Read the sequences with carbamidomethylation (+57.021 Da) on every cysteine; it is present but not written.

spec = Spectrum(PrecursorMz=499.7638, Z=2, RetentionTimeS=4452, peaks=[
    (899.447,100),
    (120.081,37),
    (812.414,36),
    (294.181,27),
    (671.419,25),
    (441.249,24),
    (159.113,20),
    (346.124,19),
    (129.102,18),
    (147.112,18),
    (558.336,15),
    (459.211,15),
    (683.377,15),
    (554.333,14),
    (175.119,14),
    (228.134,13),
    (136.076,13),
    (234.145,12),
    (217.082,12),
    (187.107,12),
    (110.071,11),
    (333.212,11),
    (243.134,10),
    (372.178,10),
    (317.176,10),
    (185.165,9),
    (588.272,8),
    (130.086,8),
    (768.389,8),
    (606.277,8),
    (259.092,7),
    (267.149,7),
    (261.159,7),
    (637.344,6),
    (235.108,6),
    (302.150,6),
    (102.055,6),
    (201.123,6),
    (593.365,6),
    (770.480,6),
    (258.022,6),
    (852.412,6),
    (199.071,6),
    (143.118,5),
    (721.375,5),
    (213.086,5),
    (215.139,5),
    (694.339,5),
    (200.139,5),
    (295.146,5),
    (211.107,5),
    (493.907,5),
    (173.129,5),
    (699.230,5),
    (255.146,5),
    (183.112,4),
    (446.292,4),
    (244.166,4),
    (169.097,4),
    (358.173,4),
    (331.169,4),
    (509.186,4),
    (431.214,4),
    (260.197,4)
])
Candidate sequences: {"VSEELFFK": 0.99}
PTMs: none
Precursor error: +1.0 ppm
Intensity explained: 60%
From protein: AAA+ ATPase domain-containing protein (g.14265, A0A1B6FTN4)
Position in protein: 339-346
Order taken from the database: none
Peak annotations: 147.112 is y1, 294.181 is y2, 441.249 is y3, 554.333 is y4, 683.377 is y5, 812.414 is y6, 899.447 is y7, 187.107 is b2, 852.412 is b7, 129.102 is y1-H2O, 130.086 is y1-NH3, 169.097 is b2-H2O, 159.113 is a2, 199.071 is SE-H2O internal, 215.139 is EL-CO internal, 217.082 is SE internal, 243.134 is EL internal, 259.092 is EE internal, 261.159 is LF internal, 346.124 is SEE internal, 372.178 is EEL internal, 459.211 is SEEL internal, 102.055 is imm E, 120.081 is imm F

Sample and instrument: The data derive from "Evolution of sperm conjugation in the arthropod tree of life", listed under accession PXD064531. The sample: organism: Cuerna striata; material: spermatostyles (pooled from several males); extract: SDS-PAGE gel slice, in-gel tryptic digest; fraction: gel slice 3. The protease here was trypsin. Instrument for these spectra: Orbitrap Fusion Lumos.